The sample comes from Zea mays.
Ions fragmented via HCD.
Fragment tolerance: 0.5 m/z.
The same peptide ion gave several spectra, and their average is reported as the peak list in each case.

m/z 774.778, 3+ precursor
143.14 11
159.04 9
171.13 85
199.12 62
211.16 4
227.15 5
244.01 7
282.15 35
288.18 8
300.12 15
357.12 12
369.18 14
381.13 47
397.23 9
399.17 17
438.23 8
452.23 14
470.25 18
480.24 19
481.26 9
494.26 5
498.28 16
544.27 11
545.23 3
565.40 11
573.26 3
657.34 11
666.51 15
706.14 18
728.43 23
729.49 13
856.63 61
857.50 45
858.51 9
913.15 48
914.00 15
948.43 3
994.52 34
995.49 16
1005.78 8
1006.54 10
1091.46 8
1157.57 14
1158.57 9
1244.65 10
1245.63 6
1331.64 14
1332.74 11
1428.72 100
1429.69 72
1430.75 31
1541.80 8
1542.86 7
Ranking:
1. VVLSVLGLLPSSYHEALQQLR (99%)
Modified residues: none | Theoretical neutral mass: 2321.3107 Da | Matched intensity: 75% | Order taken from the database: S4-V5, G7-L8, L20-R21
Annotation: 288.18: y2, 544.27: y4, 657.34: y5, 728.43: y6, 857.50: y7, 994.52: y8, 1157.57: y9, 1244.65: y10, 1331.64: y11, 666.51: y11++, 1428.72: y12, 1541.80: y13, 856.63: y15++, 913.15: y16++, 1006.54: y18++, 199.12: b2, 498.28: b5, 381.13: b4-H2O, 480.24: b5-H2O, 171.13: a2, 399.17: b4 or y3-NH3, 545.23: y4 13C, 729.49: y6 13C, 858.51: y7 13C, 995.49: y8 13C, 1158.57: y9 13C, 1245.63: y10 13C, 1332.74: y11 13C, 1429.69: y12 13C, 1542.86: y13 13C